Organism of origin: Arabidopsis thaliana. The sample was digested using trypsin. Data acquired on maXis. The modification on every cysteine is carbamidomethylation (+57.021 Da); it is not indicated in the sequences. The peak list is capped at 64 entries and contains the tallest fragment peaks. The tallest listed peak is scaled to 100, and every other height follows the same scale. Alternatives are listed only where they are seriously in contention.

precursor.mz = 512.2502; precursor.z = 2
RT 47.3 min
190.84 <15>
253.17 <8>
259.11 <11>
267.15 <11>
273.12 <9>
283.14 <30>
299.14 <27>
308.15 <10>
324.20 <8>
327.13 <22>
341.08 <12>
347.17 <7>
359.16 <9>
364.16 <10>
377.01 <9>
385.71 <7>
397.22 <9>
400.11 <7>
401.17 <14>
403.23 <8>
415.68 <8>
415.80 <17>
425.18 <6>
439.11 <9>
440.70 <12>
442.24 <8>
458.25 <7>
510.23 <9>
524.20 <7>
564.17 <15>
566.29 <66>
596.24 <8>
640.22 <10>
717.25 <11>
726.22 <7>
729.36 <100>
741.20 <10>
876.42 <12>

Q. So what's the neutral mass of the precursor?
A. Neutral mass: 1022.486 Da; formula: (m/z − 1.00728) × 2.

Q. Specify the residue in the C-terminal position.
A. That is arginine (R).

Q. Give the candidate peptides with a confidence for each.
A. FFYYLDR, probability 98%

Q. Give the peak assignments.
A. a2 at 267.15, y2-NH3 at 273.12, y3 at 403.23, y4 at 566.29, y5 at 729.36, y6 at 876.42

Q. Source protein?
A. Cullin-1 (CUL1, Q94AH6), residues 111 to 117 (not unique: other genes encoding it, 2).

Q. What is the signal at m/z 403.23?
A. The identity of the m/z 403.23 peak is y3: the last 3 residues (LDR), charge 1+.

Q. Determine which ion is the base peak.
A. Ion y5 is the peak at m/z 729.36: the last 5 residues (YYLDR), charge 1+.

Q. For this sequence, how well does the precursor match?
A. Theoretical m/z 512.2504; mass error -0.3 ppm.